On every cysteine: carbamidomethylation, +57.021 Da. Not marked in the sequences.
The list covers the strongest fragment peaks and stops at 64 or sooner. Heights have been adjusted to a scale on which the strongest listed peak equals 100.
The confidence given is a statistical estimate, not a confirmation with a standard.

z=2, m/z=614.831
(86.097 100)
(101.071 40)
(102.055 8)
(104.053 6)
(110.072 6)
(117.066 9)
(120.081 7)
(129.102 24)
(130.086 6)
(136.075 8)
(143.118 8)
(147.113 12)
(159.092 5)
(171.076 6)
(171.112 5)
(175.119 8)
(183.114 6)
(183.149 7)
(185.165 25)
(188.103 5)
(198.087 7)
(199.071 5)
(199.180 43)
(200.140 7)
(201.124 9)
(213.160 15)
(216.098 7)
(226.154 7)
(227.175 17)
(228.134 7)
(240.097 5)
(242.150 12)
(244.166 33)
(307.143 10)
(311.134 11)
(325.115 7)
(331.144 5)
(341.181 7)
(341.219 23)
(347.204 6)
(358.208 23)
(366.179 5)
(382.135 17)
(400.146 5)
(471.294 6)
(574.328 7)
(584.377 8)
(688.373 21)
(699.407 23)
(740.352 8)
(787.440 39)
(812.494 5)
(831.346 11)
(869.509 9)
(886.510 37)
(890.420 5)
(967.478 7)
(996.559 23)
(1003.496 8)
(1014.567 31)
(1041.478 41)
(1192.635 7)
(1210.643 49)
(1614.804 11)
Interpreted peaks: y1 = 147.113, y2 = 244.166, y3 = 358.208, y4 = 471.294, y5 = 584.377, y6 = 699.407, y7 = 812.494, y8 = 869.509, b2 = 216.098, y1-H2O = 129.102, y1-NH3 = 130.086, y2-H2O = 226.154, y3-NH3 = 341.181, b2-H2O = 198.087, b2-NH3 = 199.071, b5-NH3 = 400.146, b8-H2O = 740.352, b10-H2O = 967.478, a1 = 101.071, a2 = 188.103, internal LIN = 341.219, immonium L/I = 86.097
Proposed peptide: QSGSGLDLINPK
P(correct): 0.99
PTMs: none
Molecular formula: C52H89N15O19
Calculated monoisotopic mass: 1227.6459 Da
Matched intensity: 39%
Bonds covered: 9 of 11
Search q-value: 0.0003
Protein: Copine-3 (NEMVEDRAFT_v1g168144, A7S9X6)
Residues: 238-249

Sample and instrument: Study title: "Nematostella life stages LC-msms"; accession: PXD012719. The sample was taken from Nematostella vectensis. Cleavage enzyme: trypsin. The mass spectrometer was Q Exactive. Where isotope peaks gave a fragment's charge, it was converted to its singly charged m/z.